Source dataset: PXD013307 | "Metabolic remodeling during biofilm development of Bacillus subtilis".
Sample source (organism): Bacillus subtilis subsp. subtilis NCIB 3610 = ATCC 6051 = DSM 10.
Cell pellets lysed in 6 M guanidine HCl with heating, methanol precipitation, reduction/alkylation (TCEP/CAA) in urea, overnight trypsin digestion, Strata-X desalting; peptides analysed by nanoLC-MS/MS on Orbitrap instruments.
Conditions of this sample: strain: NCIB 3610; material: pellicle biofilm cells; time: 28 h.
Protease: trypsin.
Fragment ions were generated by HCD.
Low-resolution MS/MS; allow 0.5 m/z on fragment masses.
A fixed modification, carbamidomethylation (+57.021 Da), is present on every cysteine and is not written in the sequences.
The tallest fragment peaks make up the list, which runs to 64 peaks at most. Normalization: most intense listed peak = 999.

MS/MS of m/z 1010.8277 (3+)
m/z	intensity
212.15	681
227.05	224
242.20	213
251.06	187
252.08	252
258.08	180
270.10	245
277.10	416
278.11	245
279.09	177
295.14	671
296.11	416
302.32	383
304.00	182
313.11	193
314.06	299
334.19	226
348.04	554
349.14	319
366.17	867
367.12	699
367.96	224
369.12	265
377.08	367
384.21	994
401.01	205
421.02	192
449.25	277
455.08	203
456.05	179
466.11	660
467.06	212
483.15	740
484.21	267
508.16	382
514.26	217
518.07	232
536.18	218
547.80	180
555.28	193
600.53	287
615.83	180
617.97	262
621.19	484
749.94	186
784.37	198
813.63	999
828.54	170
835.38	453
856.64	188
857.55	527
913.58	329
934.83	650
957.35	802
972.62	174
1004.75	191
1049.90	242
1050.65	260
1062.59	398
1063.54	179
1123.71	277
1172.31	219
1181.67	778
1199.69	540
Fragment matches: 212.15 -> b2, 295.14 -> b3-18, 313.11 -> b3, 366.17 -> b4-18, 377.08 -> y3, 384.21 -> b4, 483.15 -> b5, 484.21 -> b5 iso1, 508.16 -> y4, 621.19 -> y5, 749.94 -> y19^3+, 784.37 -> b7, 813.63 -> y14^2+, 835.38 -> y7, 857.55 -> y15^2+, 957.35 -> y17^2+, 1050.65 -> y18^2+, 1181.67 -> y20^2+
Peptide candidates:
  NPTAVWDFWSLSPESLHQ[+0.9840]VTILMSDR: 15%
  NPTAVWDFWSLSPESLHQVTILMSDR as its M+1 isotope: 15%
  none of these: 70%
Deamidation and a 13C precursor both add about 1 Da.
Precursor neutral mass: 3029.461 Da